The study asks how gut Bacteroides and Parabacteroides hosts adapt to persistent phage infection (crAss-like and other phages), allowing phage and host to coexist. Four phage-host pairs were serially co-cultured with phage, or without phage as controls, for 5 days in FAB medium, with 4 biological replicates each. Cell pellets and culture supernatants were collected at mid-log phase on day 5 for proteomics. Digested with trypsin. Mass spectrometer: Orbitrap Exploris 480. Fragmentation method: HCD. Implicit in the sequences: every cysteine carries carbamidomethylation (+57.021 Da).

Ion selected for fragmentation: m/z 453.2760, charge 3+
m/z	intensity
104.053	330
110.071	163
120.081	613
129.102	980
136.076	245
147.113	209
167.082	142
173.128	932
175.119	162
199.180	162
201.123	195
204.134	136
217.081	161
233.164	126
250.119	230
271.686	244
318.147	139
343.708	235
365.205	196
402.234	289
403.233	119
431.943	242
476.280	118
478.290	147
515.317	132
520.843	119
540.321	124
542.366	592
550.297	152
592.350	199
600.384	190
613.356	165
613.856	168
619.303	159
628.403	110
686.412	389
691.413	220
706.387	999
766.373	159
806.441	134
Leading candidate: M(ox)GIIIKPLVTEK
Estimated probability: 0.80
Could also be: M(ox)GIIIKPIVTEK [0.10]
The I/L forms fit the peaks equally well.
Annotation (best match): immonium M (104.053), y1-H2O (129.102), y1 (147.113), b3 (318.147), y6²⁺ (343.708), p-CH4SO³⁺ (431.943), y4 (476.280), y9²⁺ (520.843), y6 (686.412)